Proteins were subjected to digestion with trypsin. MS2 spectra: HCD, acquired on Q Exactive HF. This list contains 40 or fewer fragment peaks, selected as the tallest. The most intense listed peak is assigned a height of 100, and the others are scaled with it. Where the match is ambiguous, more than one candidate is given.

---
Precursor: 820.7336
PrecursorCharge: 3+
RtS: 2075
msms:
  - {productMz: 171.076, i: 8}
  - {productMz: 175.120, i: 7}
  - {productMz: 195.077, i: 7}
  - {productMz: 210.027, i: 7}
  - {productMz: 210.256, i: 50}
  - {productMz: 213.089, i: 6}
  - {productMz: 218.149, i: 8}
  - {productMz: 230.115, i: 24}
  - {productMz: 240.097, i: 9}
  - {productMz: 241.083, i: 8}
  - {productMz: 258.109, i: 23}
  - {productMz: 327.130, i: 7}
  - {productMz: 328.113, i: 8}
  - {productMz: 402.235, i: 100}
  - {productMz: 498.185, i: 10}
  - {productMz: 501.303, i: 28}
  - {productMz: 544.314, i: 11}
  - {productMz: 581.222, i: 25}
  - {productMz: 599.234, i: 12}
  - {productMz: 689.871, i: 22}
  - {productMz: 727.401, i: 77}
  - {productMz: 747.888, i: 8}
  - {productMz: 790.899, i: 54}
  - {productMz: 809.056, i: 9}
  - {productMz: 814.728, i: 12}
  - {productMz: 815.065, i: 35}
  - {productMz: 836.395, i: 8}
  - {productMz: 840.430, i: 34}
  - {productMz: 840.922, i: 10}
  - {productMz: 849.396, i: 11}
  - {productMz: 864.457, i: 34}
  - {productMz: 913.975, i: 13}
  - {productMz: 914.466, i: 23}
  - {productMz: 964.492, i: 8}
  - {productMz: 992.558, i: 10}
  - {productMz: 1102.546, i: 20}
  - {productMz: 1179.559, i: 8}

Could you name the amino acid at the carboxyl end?
Lysine, symbol K.

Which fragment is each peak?
218.15 (y2 +AK), 402.24 (y4 +PS), 501.30 (y5 +V), 727.40 (y7 +PE), 864.46 (y8 +H), 992.56 (y9 +K), 689.87 (y13^2), 790.90 (y15^2 +SD), 840.43 (y16^2 +V), 913.98 (y17^2 +F), 964.49 (y18^2 +T), 258.11 (b2 +QE), 240.10 (b2-H2O), 241.08 (b2-NH3), 327.13 (b3-H2O), 328.11 (b3-NH3), 230.12 (a2), 814.73 (precursor-H2O^3), 815.07 (precursor-NH3^3)

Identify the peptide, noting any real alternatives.
QESSTTFVSDGSLEKHPEVPSAK [very strong]

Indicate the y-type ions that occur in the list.
y2, y4, y5, y7, y8, y9, y13, y15, y16, y17 and y18.

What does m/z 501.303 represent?
m/z 501.303 is due to y5, that is, the last 5 residues (VPSAK), charge 1+.

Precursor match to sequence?
The computed m/z is 820.7345; the error is therefore -1.1 ppm.

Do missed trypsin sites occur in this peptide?
1, located after K15.